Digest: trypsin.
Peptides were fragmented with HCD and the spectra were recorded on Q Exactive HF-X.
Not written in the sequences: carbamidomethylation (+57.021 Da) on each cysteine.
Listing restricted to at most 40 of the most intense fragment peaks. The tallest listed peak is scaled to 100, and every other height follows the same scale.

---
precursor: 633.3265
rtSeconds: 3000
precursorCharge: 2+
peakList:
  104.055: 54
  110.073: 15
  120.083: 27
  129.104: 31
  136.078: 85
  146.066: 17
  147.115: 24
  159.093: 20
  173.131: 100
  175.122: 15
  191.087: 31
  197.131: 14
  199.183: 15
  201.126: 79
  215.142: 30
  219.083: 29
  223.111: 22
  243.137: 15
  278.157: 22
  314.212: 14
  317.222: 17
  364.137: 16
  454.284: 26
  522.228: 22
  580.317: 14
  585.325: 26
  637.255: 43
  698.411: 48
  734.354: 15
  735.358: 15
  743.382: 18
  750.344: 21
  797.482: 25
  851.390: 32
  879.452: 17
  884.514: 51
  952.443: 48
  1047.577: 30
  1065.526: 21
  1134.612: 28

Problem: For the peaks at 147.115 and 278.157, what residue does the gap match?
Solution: The gap comes to 131.042. The residue that fits is methionine (M), residue mass 131.040.

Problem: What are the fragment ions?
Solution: {"a2": 173.131, "b2": 201.126, "immonium M": 104.055, "y8": 952.443, "y5": 637.255, "y7": 851.390, "y1-H2O": 129.104, "int(LT)": 215.142, "y1": 147.115, "y2": 278.157, "y4": 522.228, "y6": 750.344, "y9": 1065.526, "int(LT-H2O)": 197.131, "b3": 314.212}

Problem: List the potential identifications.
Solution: SLLTTLN(deam)EDMK - almost certain

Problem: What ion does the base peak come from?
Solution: m/z 173.131, ion a2, the first 2 residues (SL), charge 1+, minus CO.

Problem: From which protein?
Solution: Aspartyl-tRNA amidotransferase (CKN69_09715, A0A2R7ZZX7, Carnobacterium divergens), residues 2 to 12 (other genes whose proteins hold it: 1).

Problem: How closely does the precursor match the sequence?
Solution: Referenced to the computed m/z of 633.3183, the error is +12.9 ppm.